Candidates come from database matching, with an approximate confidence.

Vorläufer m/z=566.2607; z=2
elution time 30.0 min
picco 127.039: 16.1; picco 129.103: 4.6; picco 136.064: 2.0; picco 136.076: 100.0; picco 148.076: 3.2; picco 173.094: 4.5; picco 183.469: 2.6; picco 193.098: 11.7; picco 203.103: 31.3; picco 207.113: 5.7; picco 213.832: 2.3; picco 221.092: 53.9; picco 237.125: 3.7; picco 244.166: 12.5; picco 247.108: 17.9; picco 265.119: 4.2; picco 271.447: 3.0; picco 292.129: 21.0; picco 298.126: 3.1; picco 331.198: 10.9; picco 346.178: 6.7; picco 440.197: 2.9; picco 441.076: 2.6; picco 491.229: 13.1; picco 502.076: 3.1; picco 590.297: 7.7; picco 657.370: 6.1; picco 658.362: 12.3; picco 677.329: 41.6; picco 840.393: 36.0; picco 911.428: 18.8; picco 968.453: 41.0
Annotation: {"244.166": "y2", "331.198": "y3", "491.229": "y4", "590.297": "y5", "677.329": "y6", "840.393": "y7", "911.428": "y8", "968.453": "y9", "221.092": "b2", "292.129": "b3", "129.103": "y1-H2O", "193.098": "a2", "136.076": "imm Y"}
Best candidate: YGAYSVC(cam)SPK
Assignment confidence: 99%
Modifications: carbamidomethylation on C7; Molecular formula: C50H74N12O16S; Bond coverage: 8 of 9; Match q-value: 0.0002; Organism: Aspergillus oryzae; Precursor neutral mass: 1130.507 Da; Order not shown by the fragments: P9-K10

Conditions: Species in the dataset: Lathyrus oleraceus and Aspergillus oryzae RIB40. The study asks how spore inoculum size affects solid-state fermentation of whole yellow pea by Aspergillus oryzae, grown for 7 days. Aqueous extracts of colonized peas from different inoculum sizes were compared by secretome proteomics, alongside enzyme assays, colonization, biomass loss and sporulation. Recorded for this sample: material: aqueous extract of colonized pea; time: 7 days; medium: whole yellow pea (solid-state fermentation). The digest was prepared with trypsin. Acquisition instrument: Orbitrap Exploris 480.